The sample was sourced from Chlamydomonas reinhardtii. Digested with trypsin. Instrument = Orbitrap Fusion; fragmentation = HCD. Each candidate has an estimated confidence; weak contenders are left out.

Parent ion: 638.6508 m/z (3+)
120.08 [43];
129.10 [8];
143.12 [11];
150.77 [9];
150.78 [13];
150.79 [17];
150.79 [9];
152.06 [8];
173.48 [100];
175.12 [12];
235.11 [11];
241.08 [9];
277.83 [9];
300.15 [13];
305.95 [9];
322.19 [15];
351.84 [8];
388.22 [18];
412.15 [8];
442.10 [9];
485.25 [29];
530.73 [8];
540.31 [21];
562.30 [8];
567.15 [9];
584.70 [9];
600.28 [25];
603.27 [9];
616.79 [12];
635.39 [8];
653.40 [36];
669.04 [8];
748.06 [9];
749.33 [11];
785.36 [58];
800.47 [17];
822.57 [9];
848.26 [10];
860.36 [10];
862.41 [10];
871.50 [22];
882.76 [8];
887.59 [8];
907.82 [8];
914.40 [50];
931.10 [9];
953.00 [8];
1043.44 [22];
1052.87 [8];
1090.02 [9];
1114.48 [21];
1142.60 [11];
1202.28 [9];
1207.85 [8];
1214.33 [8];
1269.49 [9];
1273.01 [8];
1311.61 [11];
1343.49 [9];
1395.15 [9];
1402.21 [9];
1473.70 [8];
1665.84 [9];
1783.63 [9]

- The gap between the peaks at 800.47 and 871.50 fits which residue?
  Here the gap is 71.03, a match for alanine (A) with its residue mass of 71.04.

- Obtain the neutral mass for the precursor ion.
  1912.931 Da, calculated as (m/z − 1.00728) × 3.

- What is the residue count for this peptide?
  Its length is 16 residues.

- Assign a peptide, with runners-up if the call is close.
  - KPVSQIFAEEGQDYFR - 99%

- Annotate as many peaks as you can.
  175.12 [y1] | 322.19 [y2] | 485.25 [y3] | 600.28 [y4] | 785.36 [y6] | 914.40 [y7] | 1043.44 [y8] | 1114.48 [y9] | 540.31 [b5] | 653.40 [b6] | 800.47 [b7] | 871.50 [b8] | 635.39 [b6-H2O] | 120.08 [Imm-F]